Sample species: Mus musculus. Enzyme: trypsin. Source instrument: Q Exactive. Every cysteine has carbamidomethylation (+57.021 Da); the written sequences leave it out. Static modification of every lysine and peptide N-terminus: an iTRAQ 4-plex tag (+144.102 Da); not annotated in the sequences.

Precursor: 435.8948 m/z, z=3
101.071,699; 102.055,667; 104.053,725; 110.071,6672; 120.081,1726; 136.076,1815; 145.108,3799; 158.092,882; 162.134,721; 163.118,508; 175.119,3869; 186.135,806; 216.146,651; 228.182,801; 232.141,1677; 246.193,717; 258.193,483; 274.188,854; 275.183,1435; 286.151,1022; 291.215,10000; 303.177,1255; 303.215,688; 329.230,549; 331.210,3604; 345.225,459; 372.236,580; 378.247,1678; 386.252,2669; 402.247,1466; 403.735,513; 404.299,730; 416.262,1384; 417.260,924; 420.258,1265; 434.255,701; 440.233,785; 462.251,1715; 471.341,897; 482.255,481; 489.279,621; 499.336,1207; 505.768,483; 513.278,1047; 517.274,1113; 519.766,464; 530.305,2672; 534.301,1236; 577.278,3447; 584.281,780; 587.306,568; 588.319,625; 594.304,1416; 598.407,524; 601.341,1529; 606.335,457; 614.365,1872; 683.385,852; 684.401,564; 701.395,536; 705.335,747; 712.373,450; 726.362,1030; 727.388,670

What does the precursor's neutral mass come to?
The expression (m/z − 1.00728) × 3 evaluates to 1304.663 Da.

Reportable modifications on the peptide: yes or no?
No.

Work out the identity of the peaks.
y1 at 175.12; y2 at 303.18; y3 at 416.26; y4 at 530.31; y5 at 601.34; b1 at 232.14; b2 at 331.21; b3 at 462.25; b4 at 577.28; b5 at 705.34; y1-NH3 at 158.09; y2-NH3 at 286.15; y4-NH3 at 513.28; y6-NH3 at 712.37; a2 at 303.22; a3 at 434.26; imm. Q at 101.07; imm. M at 104.05; tag ion at 145.11

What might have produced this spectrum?
SVMDQANLQR (prob. 99%)

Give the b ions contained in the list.
b1, b2, b3, b4 and b5.

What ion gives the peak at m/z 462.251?
m/z 462.251 is due to b3, that is, the first 3 residues (SVM), charge 1+.

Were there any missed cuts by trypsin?
There are none.